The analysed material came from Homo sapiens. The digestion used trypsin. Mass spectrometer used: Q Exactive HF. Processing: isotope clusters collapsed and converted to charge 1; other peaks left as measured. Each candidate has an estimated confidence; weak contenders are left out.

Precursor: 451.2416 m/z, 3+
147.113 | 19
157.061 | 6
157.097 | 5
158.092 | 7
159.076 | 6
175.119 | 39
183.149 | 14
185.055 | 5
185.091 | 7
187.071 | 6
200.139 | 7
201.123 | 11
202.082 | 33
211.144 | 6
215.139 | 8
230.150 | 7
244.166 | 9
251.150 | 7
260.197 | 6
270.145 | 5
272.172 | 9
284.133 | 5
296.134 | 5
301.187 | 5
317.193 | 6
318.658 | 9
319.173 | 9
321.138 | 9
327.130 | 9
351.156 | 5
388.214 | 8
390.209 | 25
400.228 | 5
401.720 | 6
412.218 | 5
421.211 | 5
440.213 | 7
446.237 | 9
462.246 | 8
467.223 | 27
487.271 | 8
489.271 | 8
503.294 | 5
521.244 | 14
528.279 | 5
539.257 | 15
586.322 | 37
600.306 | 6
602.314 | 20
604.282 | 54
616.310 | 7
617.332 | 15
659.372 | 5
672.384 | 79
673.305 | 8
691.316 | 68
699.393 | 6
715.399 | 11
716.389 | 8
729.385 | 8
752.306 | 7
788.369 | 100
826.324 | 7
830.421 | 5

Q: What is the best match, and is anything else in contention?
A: SAHATAPVNIAGSR, probability 99%

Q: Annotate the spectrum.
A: 158.09 y1-NH3, 159.08 b2, 175.12 y1, 296.13 b3, 318.66 b7++, 319.17 y3, 390.21 y4, 503.29 y5, 521.24 b6-H2O, 539.26 b6, 600.31 y6-NH3, 617.33 y6

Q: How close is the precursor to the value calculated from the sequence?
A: Against the calculated m/z of 451.2407, the error is +1.9 ppm.